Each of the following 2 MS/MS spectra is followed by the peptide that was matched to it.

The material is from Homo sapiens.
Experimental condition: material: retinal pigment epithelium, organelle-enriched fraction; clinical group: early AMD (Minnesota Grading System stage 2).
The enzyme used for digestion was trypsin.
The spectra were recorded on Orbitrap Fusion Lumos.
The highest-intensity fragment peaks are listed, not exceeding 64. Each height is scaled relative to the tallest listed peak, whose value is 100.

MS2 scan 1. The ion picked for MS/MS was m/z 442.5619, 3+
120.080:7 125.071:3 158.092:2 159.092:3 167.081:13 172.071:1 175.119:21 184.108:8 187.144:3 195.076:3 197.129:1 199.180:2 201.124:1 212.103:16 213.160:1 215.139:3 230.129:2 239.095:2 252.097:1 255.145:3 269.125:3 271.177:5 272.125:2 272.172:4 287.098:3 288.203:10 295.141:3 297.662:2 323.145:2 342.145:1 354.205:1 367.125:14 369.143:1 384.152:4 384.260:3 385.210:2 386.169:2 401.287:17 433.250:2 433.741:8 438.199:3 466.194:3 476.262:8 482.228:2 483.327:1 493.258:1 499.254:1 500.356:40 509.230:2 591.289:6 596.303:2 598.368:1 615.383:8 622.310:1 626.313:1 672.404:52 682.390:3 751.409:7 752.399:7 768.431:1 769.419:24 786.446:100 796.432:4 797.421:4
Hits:
- GQHWLLDGFPR: 0.90
Modifications: none
Bond coverage: 7 of 10
Fragment ions: y1 = 175.119; y2 = 272.172; y4 = 476.262; y5 = 591.289; b3 = 323.145; b4 = 509.230; b5 = 622.310; y2-NH3 = 255.145; y10-NH3 2+ = 626.313; a2 = 158.092; imm F = 120.080; imm W = 159.092

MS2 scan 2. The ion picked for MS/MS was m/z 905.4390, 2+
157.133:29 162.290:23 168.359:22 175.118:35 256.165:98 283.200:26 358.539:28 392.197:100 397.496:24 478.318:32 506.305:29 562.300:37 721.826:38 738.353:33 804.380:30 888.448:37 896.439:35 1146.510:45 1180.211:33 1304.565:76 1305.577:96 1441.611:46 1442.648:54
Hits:
- ALALHGTC[Carbamidomethyl]TGEHGIGMGK: 0.90
Modifications: carbamidomethylation on C8
Bond coverage: 8 of 17
Fragment ions: y4 = 392.197; y6 = 562.300; y11 = 1146.510; y13 = 1304.565; y14 = 1441.611; b3 = 256.165; b5 = 506.305; b13 = 1305.577; b15 2+ = 738.353; y16-H2O 2+ = 804.380; a2 = 157.133; p-H2O 2+ = 896.439